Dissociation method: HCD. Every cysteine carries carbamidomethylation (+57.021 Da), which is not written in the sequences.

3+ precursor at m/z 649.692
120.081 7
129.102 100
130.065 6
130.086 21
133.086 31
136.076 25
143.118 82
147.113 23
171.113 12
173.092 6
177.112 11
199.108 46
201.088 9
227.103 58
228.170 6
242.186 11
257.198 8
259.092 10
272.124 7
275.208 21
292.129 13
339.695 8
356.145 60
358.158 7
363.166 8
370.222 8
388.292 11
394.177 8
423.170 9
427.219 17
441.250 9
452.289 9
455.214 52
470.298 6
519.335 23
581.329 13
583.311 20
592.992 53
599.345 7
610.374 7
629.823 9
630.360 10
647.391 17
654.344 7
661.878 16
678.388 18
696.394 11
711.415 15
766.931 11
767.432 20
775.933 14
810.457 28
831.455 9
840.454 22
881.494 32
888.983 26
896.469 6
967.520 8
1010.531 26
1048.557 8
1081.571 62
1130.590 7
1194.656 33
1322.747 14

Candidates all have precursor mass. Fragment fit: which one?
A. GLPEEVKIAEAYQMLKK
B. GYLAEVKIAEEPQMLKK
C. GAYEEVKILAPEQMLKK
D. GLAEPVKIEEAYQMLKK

Option A: GLPEEVKIAEAYQMLKK. For the b and y ions, the match counts are 18 for A, 5 for B, 6 for C and 11 for D.

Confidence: almost certain, 99%
Annotation: 129.102 is y1-H2O, 130.086 is y1-NH3, 136.076 is immonium Y, 143.118 is a2, 147.113 is y1, 171.113 is b2, 173.092 is AE-CO internal, 199.108 is PE-CO internal, 201.088 is AE internal, 227.103 is PE internal, 228.170 is VK internal, 242.186 is KI internal, 257.198 is y2-H2O, 259.092 is EE internal, 272.124 is AEA internal, 275.208 is y2, 292.129 is YQ internal, 356.145 is PEE internal, 358.158 is EEV internal, 363.166 is AYQ internal, 388.292 is y3, 423.170 is YQM internal, 441.250 is y7++, 455.214 is PEEV internal, 470.298 is EVKI internal, 519.335 is y4, 583.311 is PEEVK internal, 592.992 is y15+++, 630.360 is y5-NH3, 647.391 is y5, 661.878 is y11++, 696.394 is PEEVKI internal, 711.415 is y12++, 766.931 is y13-H2O++, 767.432 is y13-H2O++ iso1, 775.933 is y13++, 810.457 is y6, 831.455 is y14-H2O++, 840.454 is y14++, 881.494 is y7, 888.983 is y15++, 1010.531 is y8, 1081.571 is y9, 1194.656 is y10, 1322.747 is y11